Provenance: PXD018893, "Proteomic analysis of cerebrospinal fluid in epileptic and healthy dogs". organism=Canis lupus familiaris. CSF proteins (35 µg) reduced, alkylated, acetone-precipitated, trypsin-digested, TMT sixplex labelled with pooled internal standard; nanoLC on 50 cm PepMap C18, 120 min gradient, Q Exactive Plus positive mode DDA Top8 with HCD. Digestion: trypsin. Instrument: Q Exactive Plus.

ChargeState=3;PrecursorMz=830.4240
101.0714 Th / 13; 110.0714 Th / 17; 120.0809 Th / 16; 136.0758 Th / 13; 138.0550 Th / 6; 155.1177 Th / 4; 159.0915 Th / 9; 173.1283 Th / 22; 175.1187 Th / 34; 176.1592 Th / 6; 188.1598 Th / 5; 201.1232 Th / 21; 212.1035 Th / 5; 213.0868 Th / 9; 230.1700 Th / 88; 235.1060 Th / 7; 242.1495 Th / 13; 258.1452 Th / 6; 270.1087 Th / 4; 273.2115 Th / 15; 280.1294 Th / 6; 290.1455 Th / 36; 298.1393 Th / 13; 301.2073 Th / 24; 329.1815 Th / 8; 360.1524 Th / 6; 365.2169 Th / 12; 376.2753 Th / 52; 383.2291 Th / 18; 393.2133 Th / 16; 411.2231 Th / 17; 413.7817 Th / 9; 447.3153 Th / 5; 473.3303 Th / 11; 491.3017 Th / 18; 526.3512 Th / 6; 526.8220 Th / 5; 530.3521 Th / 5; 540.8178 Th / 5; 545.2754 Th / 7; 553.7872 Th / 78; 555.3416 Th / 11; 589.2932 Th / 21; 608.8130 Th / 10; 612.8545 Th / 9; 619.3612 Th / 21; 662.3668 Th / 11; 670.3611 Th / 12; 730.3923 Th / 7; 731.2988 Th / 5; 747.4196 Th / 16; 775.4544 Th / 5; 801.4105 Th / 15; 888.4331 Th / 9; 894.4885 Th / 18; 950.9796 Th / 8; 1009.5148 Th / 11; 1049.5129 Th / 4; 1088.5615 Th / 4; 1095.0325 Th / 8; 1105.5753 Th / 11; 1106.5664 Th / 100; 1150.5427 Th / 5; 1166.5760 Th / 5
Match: [TMT6plex]-APAK[TMT6plex]PADDDFDLADALDDR (confidence 0.99)
Formula: C102[13C]8H171N25[15N]2O38; Calculated monoisotopic mass: 2488.2487 Da; Precursor mass error: +0.6 ppm; Share of listed intensity explained: 33%; Neutral mass: 2488.250 Da; Order not shown by the fragments: P2-K4, P5-D7, F10-D11, L12-D14, A15-D17
Explained peaks:
intact tag 230.1700
y2 290.1455
y1 175.1187
b1 301.2073
y5 589.2932
F immonium 120.0809
a1 273.2115
b11++ 801.4105
b9++ 670.3611
b7++ 555.3416
y8 888.4331
b4++ 413.7817
b8++ 612.8545
y18++ 1095.0325
b14++ 950.9796
internal-PAK[TMT6plex] 526.3512
y10 1150.5427